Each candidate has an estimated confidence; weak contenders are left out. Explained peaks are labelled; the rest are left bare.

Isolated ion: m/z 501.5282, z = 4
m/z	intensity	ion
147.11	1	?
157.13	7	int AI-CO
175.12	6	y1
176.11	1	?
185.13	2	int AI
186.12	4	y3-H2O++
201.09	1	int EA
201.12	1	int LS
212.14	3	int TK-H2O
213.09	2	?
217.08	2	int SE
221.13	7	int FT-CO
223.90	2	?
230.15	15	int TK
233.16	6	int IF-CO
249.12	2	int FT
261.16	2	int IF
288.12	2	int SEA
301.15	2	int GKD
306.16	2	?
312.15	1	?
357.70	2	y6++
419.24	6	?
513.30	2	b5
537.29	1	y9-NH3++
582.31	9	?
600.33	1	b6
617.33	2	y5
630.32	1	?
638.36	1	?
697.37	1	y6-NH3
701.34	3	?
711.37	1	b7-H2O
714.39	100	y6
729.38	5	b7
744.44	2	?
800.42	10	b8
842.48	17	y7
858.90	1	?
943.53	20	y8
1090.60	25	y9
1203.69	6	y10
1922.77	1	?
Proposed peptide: VGKDLSEAIFTKPNNTIR
Assignment confidence: 99%
Elemental formula: C88H147N25O28; Calculated monoisotopic mass: 2002.0847 Da; Mass error: -0.5 ppm; Matched intensity: 88%; Bonds covered: 10 of 17; Protein: Myo-inositol-1-phosphate synthase (ino, A0A060HMU4); Protein's organism: Nitrososphaera viennensis; Precursor neutral mass: 2002.084 Da; Residues whose order the peaks leave open: V1-L5, N14-I17

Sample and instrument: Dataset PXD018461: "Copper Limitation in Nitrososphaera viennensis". Material from Nitrososphaera viennensis EN76 was analysed. The sample: strain: EN76; material: cells; treatment: copper limitation (TETA chelator); time: 13 days; extract: TRIzol protein extract. Enzyme: trypsin. Data acquired on Q Exactive Plus. Fragment peaks have been charge-reduced to 1+ wherever their charge could be determined.